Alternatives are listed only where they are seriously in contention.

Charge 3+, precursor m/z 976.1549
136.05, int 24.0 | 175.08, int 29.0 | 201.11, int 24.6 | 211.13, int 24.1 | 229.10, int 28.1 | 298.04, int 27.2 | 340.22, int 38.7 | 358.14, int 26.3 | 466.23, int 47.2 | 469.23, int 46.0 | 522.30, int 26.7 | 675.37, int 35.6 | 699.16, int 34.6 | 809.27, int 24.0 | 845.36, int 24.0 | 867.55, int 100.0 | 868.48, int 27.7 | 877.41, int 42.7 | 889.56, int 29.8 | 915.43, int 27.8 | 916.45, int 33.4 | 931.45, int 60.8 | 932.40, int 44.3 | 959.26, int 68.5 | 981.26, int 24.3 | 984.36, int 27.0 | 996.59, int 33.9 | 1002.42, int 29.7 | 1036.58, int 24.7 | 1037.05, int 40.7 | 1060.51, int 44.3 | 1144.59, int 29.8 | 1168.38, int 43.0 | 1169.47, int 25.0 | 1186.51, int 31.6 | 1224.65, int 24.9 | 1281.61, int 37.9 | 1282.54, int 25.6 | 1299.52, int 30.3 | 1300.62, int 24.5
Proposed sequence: DLLDFHSSSPSIPLEEVEPAAEIM(ox)KR
Conf.: highly likely, 90%
Mods: oxidation on M24 | Share of listed intensity explained: 41% | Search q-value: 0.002 | Protein: glutamate synthase (ferredoxin) (Tery_0466, Q119A1) | Residues: 872-897 | Taxon: Trichodesmium erythraeum | Neutral mass: 2925.443 Da | Stretches of unproven order: D1-L2, L3-S8, P10-S11, L14-V17, P19-K25
Ion assignments: {"y8": 931.45, "y8++": 466.23, "y9": 1060.51, "y8 M+1": 932.40, "b12-H2O": 1281.61, "b13++": 699.16, "b11": 1186.51, "b12": 1299.52, "b9": 1002.42, "y1": 175.08, "b2": 229.10, "b8": 915.43, "b9-H2O": 984.36, "b12-H2O M+1": 1282.54, "a2": 201.11, "b12 M+1": 1300.62, "b2-H2O": 211.13}

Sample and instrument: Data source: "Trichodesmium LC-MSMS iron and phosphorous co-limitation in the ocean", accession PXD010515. Source organism: Trichodesmium erythraeum IMS101. Recorded for this sample: strain: IMS101. The digest was prepared with trypsin. Acquisition instrument: Orbitrap Fusion. Fragment masses are of low resolution, good to about 0.5 m/z.